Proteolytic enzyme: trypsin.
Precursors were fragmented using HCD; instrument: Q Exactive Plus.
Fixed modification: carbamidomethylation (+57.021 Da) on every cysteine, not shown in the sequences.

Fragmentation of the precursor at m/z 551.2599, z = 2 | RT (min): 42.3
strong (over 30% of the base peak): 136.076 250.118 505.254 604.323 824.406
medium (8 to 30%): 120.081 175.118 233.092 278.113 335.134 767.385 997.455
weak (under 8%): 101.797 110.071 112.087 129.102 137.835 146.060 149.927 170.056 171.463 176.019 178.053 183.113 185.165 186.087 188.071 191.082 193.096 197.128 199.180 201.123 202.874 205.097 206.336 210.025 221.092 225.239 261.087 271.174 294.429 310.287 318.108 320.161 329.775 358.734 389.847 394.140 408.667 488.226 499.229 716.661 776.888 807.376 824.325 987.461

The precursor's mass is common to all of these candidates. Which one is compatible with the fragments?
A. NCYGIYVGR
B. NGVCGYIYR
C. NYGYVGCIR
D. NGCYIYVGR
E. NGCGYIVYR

(C)
How many b and y ions does each candidate match? 2 for A, 2 for B, 8 for C, 2 for D and 2 for E.

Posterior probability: 0.99
Matched peaks:
* 824.406 = y7
* 250.118 = a2
* 136.076 = Imm-Y
* 604.323 = y5
* 505.254 = y4
* 278.113 = b2
* 767.385 = y6
* 335.134 = b3
* 175.118 = y1
* 261.087 = b2-NH3
* 488.226 = y4-NH3
* 807.376 = y7-NH3
* 318.108 = b3-NH3
* 193.096 = int. YG-CO
* 221.092 = int. YG
* 987.461 = y8
* 320.161 = int. GYV
* 271.174 = y2-NH3
* 112.087 = Imm-R-NH3